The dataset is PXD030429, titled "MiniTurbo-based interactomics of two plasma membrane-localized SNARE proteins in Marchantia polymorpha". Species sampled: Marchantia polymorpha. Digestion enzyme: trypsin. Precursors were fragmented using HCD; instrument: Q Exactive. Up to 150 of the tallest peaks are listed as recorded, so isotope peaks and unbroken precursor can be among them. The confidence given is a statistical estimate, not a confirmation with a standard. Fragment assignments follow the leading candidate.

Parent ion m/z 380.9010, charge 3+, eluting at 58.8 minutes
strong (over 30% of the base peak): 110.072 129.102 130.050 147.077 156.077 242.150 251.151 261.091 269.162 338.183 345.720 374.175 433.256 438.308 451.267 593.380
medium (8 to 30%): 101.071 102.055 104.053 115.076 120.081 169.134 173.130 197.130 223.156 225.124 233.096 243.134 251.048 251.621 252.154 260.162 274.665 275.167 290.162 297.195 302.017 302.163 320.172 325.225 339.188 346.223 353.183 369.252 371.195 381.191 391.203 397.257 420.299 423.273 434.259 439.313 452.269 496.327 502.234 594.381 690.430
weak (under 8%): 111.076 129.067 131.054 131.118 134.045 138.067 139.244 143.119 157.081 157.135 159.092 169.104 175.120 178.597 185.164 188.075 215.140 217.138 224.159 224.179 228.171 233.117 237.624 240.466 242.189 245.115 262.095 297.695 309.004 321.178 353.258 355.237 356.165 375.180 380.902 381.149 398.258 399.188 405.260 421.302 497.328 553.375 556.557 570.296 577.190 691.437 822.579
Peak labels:
immonium H: 110.072
immonium H isotope: 111.076
y1-H2O: 138.067
y1: 156.077
y1 isotope: 157.081
int(PV-CO): 169.134
int(PV): 197.130
a2: 223.156
a2 isotope: 224.159
int(VK): 228.171
int(KL): 242.189
b2: 251.151
b2 isotope: 252.154
y2: 269.162
b5²⁺: 274.665
b5²⁺ isotope: 275.167
y5²⁺: 297.195
y5²⁺ isotope: 297.695
b3-H2O: 320.172
b3-H2O isotope: 321.178
int(PVK): 325.225
b3: 338.183
b3 isotope: 339.188
y6²⁺: 345.720
y6²⁺ isotope: 346.223
parent³⁺: 380.902
y3: 397.257
y3 isotope: 398.258
a4: 423.273
b4-H2O: 433.256
b4-H2O isotope: 434.259
int(PVKL): 438.308
int(PVKL) isotope: 439.313
b4: 451.267
b4 isotope: 452.269
y4: 496.327
y4 isotope: 497.328
y5: 593.380
y5 isotope: 594.381
y6: 690.430
y6 isotope: 691.437
Candidate: HLSLPPVKLH, confident
Mods: none | Formula: C54H89N15O12 | Monoisotopic mass: 1139.6815 Da | Mass error: -0.3 ppm | Explained intensity: 56% | Bonds covered: 8 of 9 | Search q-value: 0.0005 | Protein's organism: Marchantia polymorpha | Cleavage: one end was not made by the enzyme | Order not shown by the fragments: H1-L2